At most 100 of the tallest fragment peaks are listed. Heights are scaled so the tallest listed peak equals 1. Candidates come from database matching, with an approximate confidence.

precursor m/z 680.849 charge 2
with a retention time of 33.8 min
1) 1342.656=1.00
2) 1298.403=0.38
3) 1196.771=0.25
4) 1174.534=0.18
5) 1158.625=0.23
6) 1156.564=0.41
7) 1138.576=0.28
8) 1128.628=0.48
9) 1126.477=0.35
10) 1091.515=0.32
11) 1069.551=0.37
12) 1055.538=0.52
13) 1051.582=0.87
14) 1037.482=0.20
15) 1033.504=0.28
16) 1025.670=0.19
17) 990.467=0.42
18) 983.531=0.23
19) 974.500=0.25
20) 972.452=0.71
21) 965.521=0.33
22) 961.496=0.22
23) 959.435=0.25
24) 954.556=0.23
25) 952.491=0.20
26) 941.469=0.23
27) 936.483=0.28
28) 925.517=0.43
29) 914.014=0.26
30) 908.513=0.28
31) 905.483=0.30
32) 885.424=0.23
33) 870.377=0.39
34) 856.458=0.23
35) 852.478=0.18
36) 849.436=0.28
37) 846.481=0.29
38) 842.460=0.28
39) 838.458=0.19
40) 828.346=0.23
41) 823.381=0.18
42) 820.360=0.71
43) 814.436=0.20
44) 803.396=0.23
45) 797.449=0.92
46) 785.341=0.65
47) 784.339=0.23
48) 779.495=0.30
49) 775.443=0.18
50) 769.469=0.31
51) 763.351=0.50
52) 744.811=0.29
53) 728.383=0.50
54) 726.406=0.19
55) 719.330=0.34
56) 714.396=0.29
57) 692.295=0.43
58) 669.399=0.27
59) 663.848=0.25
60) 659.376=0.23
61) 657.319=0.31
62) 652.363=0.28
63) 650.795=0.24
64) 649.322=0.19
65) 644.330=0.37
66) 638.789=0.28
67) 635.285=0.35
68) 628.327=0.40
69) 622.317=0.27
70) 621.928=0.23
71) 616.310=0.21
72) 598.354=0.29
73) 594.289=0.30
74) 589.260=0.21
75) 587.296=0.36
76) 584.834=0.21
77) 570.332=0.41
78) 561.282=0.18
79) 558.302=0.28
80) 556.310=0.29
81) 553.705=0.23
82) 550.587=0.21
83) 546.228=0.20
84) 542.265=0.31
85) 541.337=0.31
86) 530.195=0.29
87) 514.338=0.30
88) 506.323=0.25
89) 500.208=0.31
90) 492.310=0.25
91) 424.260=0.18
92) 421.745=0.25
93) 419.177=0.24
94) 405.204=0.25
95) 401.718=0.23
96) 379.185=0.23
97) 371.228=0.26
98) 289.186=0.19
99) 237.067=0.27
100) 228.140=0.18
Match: GLVTGLGAGAGAGSSW
Assignment confidence: 99%
Other contenders: none in contention
Modified residues: none
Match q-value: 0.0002
Protein match: Uncharacterized protein (AM587_10014799, W2N935)
Location: 50-65
Organism: Phytophthora nicotianae
Peptide ends: one end was not made by the enzyme
Annotated peaks:
635.285 → y7
692.295 → y8
763.351 → y9
820.360 → y10
990.467 → y12
1091.515 → y13
371.228 → b4
541.337 → b6
598.354 → b7
669.399 → b8
726.406 → b9
797.449 → b10
925.517 → b12
1069.551 → b14
546.228 → y6-H2O
972.452 → y12-H2O
1138.576 → b15-H2O

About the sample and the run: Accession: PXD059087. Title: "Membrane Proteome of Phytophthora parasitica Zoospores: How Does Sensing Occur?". Source organism: Phytophthora nicotianae. Experimental condition: material: zoospore flagella membrane fraction; time: zoospore stage; medium: V8 liquid medium, then 2% water agar for 7 days, zoospores released in water; extract: membrane-enriched (Mem-PER), SDS-PAGE gel band in-gel tryptic digest. Digestion enzyme: trypsin. The experiment used timsTOF Pro as its mass spectrometer.